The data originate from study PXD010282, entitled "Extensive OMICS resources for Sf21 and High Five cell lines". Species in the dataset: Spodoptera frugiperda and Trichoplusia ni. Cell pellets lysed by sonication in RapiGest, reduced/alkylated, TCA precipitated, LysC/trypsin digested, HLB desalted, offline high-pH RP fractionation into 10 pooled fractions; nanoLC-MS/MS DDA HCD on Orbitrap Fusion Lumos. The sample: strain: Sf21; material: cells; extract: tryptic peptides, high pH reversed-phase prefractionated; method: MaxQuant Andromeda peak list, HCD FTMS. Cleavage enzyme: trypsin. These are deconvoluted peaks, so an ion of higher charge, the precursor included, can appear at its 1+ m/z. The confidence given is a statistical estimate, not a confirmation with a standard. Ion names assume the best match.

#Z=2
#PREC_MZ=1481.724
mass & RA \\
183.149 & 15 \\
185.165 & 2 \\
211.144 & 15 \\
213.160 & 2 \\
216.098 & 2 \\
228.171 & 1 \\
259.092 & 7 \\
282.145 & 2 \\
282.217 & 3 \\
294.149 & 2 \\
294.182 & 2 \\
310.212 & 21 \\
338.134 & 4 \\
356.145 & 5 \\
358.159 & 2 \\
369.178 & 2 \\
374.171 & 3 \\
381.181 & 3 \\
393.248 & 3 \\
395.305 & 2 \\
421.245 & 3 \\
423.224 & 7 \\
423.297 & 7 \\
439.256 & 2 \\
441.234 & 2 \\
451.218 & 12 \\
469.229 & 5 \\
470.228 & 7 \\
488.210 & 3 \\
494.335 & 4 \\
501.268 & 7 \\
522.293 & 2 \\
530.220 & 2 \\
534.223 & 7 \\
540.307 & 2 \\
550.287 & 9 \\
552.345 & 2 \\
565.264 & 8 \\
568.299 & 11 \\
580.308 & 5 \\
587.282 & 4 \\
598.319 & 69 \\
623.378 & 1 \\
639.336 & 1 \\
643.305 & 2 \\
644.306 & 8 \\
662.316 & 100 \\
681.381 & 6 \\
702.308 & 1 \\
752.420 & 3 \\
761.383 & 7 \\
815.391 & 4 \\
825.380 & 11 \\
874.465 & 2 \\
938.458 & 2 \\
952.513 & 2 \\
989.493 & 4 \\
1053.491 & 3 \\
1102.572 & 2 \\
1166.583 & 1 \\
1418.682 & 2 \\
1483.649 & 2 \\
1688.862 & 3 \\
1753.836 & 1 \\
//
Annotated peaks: 294.149 y2 +M[+15.9949]K; 381.181 y3 +S; 565.264 y5 +PS; 662.316 y6 +P; 825.380 y7 +Y; 938.458 y8 +L; 1053.491 y9 +D; 1166.583 y10 +L; 259.092 b2 +EE; 356.145 b3 +P; 469.229 b4 +I; 568.299 b5 +V; 681.381 b6 +I; 752.420 b7 +A; 501.268 y5-64; 598.319 y6-64; 644.306 y6-18; 761.383 y7-64; 874.465 y8-64; 989.493 y9-64; 1102.572 y10-64; 1688.862 y15-64; 338.134 b3-18; 451.218 b4-18; 550.287 b5-18; 441.234 a4; 183.149 internal-PI-28; 185.165 internal-IV-28; 211.144 internal-PI; 213.160 internal-IV; 216.098 internal-SQ; 282.145 internal-PPS; 310.212 internal-PIV; 369.178 internal-PPSS; 374.171 internal-PFE; 423.297 internal-PIVI; 439.256 internal-EPIV; 488.210 internal-QDPF; 494.335 internal-PIVIA; 587.282 internal-PFENV
What it could be: {"EEPIVIASQQDPFENVLDLYPPSSM[+15.9949]K": "99%"}
Mods: oxidation on M25
Molecular formula: C132H204N30O45S
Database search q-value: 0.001
From protein: Ubiquitin-protein ligase E3A (LOC118263371, A0A2H1VIH1)
Residues the ladder does not order: S8-V16, P22-S23, M25-K26